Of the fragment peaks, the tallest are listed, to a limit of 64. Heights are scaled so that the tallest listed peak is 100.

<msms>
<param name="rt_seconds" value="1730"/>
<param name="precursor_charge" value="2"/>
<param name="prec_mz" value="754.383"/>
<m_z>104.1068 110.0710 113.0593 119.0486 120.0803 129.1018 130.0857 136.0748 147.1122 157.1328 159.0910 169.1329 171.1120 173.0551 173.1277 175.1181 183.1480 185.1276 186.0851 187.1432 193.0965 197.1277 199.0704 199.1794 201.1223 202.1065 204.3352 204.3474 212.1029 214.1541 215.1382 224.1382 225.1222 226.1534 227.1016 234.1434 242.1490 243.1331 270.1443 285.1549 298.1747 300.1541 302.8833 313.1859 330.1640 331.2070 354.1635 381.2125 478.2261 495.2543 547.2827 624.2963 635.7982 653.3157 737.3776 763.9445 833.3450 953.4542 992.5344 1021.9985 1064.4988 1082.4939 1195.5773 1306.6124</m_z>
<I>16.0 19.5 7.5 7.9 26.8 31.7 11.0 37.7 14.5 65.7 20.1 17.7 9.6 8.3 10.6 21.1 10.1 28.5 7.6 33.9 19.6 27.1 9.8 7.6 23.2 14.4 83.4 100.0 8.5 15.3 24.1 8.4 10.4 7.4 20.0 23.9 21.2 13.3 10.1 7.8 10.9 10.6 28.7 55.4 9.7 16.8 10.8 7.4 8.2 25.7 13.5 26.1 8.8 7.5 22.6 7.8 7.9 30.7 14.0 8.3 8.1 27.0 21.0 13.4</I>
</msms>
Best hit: AIQLESELENFSK
ID confidence: firm
Calculated monoisotopic mass: 1506.7566 Da
Backbone bonds with an ion: 10 of 12
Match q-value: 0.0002
Source protein: MKIAA4032 protein (Mfn1, Q571M0)
Protein positions: 727-739
Taxon: Mus musculus
Neutral mass: 1506.751 Da
Fragment assignments: 147.1122 -> y1, 234.1434 -> y2, 381.2125 -> y3, 495.2543 -> y4, 624.2963 -> y5, 737.3776 -> y6, 953.4542 -> y8, 1082.4939 -> y9, 1195.5773 -> y10, 185.1276 -> b2, 313.1859 -> b3, 129.1018 -> y1-H2O, 130.0857 -> y1-NH3, 478.2261 -> y4-NH3, 1306.6124 -> y11-NH3, 653.3157 -> y11-H2O 2+, 157.1328 -> a2, 330.1640 -> int(LES), 120.0803 -> imm F

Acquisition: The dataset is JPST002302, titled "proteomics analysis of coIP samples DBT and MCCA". The sample material stems from Mus musculus. The sample: genotype: wild type; treatment: anti-DBT antibody pull-down. Proteins were proteolysed with trypsin. Instrument = Q Exactive; fragmentation = HCD.